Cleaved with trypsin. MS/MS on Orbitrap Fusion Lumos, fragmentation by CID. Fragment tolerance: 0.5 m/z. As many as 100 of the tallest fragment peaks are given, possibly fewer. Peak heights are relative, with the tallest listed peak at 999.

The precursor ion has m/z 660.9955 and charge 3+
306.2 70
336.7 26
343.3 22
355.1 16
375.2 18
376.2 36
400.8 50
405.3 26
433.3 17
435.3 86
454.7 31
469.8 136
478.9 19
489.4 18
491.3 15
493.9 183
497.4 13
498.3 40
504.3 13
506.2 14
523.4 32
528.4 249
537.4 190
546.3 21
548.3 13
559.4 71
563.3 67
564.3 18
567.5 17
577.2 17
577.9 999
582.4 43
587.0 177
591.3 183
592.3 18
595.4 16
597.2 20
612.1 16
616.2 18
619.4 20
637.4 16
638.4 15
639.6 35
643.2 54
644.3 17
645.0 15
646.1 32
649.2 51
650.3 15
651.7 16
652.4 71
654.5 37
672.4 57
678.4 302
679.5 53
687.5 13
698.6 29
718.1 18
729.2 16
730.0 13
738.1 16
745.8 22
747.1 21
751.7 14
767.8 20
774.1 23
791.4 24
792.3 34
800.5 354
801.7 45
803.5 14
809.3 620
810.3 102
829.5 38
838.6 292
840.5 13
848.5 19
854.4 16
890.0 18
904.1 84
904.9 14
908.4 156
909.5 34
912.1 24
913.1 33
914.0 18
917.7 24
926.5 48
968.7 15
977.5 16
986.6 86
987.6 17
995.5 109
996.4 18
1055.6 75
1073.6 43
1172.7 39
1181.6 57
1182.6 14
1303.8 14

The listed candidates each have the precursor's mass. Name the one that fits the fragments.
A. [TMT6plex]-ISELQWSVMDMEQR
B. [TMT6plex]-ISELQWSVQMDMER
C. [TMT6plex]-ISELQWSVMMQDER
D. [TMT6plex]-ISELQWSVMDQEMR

D fits best. b and y ion matches: 18 for A, 16 for B, 17 for C and 20 for D.

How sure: 99%
Peak identities:
ion	m/z
y2	306.2
b1	343.3
y6++	405.3
y3	435.3
y7++	454.7
b6++	493.9
y8++	498.3
b7-H2O++	528.4
b7++	537.4
y4-NH3	546.3
b3	559.4
y4	563.3
y4 isotope	564.3
b8-H2O++	577.9
b8++	587.0
y9++	591.3
b9++	652.4
b4-H2O	654.5
b4	672.4
y5	678.4
y5 isotope	679.5
y6-H2O	791.4
y6-NH3	792.3
b5	800.5
b5 isotope	801.7
y6	809.3
y6 isotope	810.3
b12-H2O++	829.5
b12++	838.6
b13++	904.1
y7	908.4
y7 isotope	909.5
b6	986.6
b6 isotope	987.6
y8	995.5
y8 isotope	996.4
b7-H2O	1055.6
b7	1073.6
b8	1172.7
y9	1181.6
y9 isotope	1182.6